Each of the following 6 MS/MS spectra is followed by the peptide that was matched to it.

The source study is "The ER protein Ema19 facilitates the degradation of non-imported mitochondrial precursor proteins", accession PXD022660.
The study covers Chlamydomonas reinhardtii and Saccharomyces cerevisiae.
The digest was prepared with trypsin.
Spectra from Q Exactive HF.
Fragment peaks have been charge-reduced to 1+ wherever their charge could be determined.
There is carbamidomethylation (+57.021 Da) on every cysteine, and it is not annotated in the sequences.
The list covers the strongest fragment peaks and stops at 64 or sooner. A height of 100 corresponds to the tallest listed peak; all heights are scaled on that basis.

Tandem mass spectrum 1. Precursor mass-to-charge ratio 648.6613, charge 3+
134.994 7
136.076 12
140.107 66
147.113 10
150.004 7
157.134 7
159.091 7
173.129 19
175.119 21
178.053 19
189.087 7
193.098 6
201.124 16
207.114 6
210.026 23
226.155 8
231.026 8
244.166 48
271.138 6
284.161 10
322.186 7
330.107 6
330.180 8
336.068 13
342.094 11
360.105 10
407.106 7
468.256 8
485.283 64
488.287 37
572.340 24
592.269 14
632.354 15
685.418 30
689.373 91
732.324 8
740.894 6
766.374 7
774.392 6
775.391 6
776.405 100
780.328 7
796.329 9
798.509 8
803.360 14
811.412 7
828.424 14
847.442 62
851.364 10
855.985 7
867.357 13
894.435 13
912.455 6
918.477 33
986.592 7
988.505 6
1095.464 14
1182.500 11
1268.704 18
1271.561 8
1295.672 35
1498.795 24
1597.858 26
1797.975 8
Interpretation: ALHNAKDGLEGAYDPFPK selected as M+1
Assignment confidence: very likely, 90%
Ion assignments: 136.08 is Y immonium | 147.11 is y1 | 157.13 is a2 | 226.16 is y2-H2O | 244.17 is y2 | 322.19 is b3 | 488.29 is y4 | 766.37 is y6 | 894.44 is y8

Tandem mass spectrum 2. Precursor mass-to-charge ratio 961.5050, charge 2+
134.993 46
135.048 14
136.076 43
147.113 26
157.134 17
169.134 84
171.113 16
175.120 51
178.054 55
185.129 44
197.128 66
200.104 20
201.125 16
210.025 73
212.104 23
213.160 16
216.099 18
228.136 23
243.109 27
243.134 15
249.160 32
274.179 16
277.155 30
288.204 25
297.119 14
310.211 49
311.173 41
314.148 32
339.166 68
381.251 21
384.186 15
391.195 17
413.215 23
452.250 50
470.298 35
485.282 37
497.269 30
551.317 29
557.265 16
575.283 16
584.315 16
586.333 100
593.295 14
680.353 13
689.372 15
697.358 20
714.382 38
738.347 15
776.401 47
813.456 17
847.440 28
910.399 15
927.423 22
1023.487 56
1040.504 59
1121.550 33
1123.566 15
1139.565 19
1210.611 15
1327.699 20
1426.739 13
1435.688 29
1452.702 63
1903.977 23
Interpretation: YLNTTYNGIVAQNPVLAA
Assignment confidence: near certain, 99%
Ion assignments: 136.08 is Y immonium | 249.16 is a2 | 274.18 is y3 | 277.16 is b2 | 310.21 is internal PVL | 311.17 is internal NPV | 314.15 is internal AQN | 381.25 is internal PVLA | 391.20 is b3 | 413.22 is internal VAQN | 470.30 is y5 | 575.28 is b5-H2O | 593.30 is b5 | 738.35 is b6-H2O | 910.40 is b8-NH3 | 927.42 is b8 | 1023.49 is b9-NH3 | 1040.50 is b9 | 1121.55 is b10-H2O | 1139.57 is b10 | 1210.61 is b11 | 1435.69 is b13-NH3 | 1452.70 is b13

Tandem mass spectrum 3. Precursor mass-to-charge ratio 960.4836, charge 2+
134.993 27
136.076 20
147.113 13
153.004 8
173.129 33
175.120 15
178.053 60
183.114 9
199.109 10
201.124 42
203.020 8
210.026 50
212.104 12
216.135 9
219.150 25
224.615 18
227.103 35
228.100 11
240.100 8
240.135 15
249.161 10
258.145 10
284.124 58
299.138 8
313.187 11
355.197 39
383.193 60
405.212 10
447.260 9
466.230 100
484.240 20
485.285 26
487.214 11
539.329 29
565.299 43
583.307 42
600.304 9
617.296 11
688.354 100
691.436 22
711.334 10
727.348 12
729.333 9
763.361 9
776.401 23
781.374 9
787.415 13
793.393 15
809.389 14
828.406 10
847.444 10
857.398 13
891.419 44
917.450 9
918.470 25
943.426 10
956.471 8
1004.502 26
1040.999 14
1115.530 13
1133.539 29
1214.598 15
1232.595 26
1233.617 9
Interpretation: YIQTEQQIEVPEGVTVS
Assignment confidence: very likely, 90%
Ion assignments: 136.08 is Y immonium | 240.14 is internal GVT-H2O | 249.16 is a2 | 258.15 is internal GVT | 284.12 is internal PEG | 383.19 is internal VPEG | 405.21 is b3 | 484.24 is internal PEGVT | 487.21 is internal QTEQ | 583.31 is internal PEGVTV | 617.30 is b5-H2O | 688.35 is y7 | 763.36 is b6 | 787.42 is y8 | 891.42 is b7 | 1004.50 is b8 | 1115.53 is b9-H2O | 1133.54 is b9 | 1214.60 is b10-H2O | 1232.60 is b10

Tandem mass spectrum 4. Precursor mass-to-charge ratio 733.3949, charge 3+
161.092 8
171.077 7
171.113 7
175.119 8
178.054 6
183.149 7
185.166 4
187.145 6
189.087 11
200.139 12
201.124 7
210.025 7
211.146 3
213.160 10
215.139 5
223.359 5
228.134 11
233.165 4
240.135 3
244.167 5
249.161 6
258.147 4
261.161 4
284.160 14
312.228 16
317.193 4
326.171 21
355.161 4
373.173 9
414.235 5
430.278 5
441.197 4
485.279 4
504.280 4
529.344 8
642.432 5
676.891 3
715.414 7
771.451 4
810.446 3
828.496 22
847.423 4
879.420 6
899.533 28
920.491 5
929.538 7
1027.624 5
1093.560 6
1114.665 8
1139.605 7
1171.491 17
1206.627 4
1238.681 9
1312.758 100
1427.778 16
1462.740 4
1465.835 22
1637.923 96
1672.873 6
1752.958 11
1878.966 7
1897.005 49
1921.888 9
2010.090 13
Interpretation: STLGSDPLDPTSKAGEIVLAAR
Assignment confidence: near certain, 99%
Ion assignments: 161.09 is a2 | 171.08 is b2-H2O | 171.11 is internal LG | 175.12 is y1 | 183.15 is internal PL-CO | 185.17 is internal IV-CO | 187.15 is internal TL-CO | 189.09 is b2 | 200.14 is internal KA | 211.15 is internal PL | 213.16 is internal IV | 215.14 is internal TL | 240.14 is internal LGS-H2O | 258.15 is internal LGS | 284.16 is b3-H2O | 317.19 is y3 | 326.17 is internal DPL | 373.17 is internal LGSD | 414.24 is internal PTSK | 430.28 is y4 | 441.20 is internal DPLD | 529.34 is y5 | 642.43 is y6 | 828.50 is y8 | 899.53 is y9 | 920.49 is y18++ | 1027.62 is y10 | 1114.67 is y11 | 1312.76 is y13 | 1427.78 is y14 | 1637.92 is y16 | 1752.96 is y17 | 1897.01 is y19 | 2010.09 is y20

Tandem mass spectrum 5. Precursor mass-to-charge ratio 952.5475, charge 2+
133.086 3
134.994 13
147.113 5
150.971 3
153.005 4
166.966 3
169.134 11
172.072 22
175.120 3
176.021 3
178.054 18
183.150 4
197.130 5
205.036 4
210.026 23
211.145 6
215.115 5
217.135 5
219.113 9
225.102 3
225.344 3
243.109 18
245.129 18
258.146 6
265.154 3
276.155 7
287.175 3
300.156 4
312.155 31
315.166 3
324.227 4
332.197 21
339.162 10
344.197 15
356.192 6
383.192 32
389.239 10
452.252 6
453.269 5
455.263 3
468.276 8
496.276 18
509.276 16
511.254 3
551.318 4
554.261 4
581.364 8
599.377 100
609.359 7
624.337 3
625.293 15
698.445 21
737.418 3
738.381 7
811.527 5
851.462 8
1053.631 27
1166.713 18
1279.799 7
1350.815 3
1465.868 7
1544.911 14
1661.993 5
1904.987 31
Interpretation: [Carbamyl]-AGAPVDALINQIVPLLEK
Assignment confidence: very likely, 90%
Ion assignments: 147.11 is y1 | 169.13 is internal PV-CO | 172.07 is b2 | 183.15 is internal PL-CO | 197.13 is internal PV | 211.15 is internal PL | 215.12 is a3 | 225.10 is b3-H2O | 243.11 is b3 | 258.15 is y2-H2O | 276.16 is y2 | 300.16 is internal DAL | 312.16 is internal PVD | 324.23 is internal PLL | 356.19 is internal INQ | 383.19 is internal APVD | 389.24 is y3 | 453.27 is internal PLLE | 455.26 is internal NQIV | 496.28 is internal PVDAL | 554.26 is b6 | 581.36 is y5-H2O | 599.38 is y5 | 609.36 is internal PVDALI | 625.29 is b7 | 698.45 is y6 | 738.38 is b8 | 811.53 is y7 | 851.46 is b9 | 1053.63 is y9 | 1166.71 is y10 | 1279.80 is y11 | 1465.87 is y13 | 1661.99 is y15

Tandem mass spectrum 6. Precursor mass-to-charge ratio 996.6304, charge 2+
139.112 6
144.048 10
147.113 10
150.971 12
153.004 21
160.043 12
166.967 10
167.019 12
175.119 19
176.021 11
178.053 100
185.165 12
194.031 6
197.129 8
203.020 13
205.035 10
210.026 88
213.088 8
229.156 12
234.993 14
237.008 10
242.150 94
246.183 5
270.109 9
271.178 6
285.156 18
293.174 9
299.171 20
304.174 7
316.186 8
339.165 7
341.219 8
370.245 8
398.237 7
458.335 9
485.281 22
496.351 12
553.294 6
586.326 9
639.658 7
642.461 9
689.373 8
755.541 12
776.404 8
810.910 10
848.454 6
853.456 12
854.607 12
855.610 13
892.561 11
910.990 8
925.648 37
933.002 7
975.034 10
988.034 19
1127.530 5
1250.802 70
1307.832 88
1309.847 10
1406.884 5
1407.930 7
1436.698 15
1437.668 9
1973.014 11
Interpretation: SVRGAIVGPDLAVLALVIVK selected as M+2
Assignment confidence: near certain, 99%
Ion assignments: 147.11 is y1 | 229.16 is y2-NH3 | 242.15 is internal GAI | 246.18 is y2 | 270.11 is internal GPD | 341.22 is internal GAIV | 458.34 is y4 | 642.46 is y6 | 755.54 is y7 | 854.61 is y8 | 855.61 is y8 isotope | 925.65 is y9 | 1250.80 is y12 | 1307.83 is y13 | 1406.88 is y14